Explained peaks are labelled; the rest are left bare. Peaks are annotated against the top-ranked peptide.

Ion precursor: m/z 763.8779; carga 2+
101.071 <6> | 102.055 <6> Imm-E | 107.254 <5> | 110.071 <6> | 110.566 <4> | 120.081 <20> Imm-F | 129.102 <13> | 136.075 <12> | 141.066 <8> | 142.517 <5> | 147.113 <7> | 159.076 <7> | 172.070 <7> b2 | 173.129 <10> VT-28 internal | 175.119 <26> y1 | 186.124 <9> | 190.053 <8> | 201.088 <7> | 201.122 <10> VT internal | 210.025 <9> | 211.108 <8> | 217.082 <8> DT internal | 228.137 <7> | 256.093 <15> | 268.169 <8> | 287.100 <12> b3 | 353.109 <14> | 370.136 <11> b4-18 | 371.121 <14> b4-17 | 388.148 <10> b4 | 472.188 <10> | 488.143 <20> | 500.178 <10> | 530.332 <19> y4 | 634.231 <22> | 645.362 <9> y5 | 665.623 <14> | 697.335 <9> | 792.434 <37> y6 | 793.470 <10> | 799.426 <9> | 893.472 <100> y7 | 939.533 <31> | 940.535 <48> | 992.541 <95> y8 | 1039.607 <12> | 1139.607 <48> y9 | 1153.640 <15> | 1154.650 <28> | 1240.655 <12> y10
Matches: {"GNDTFVTFDEILR": "99%"}
Calculated monoisotopic mass: 1525.7413 Da
Mass error: -0.0 ppm
Share of listed intensity explained: 53%
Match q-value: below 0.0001
Taxon: Mus musculus
Residues the ladder does not order: G1-N2, E10-L12

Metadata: The sample is from Mus musculus. Recorded for this sample: material: keratinocytes; genotype: Cre-inducible TurboID-MAP3K1 transgenic. Protein digestion was performed with trypsin. Acquired on Orbitrap Eclipse with HCD.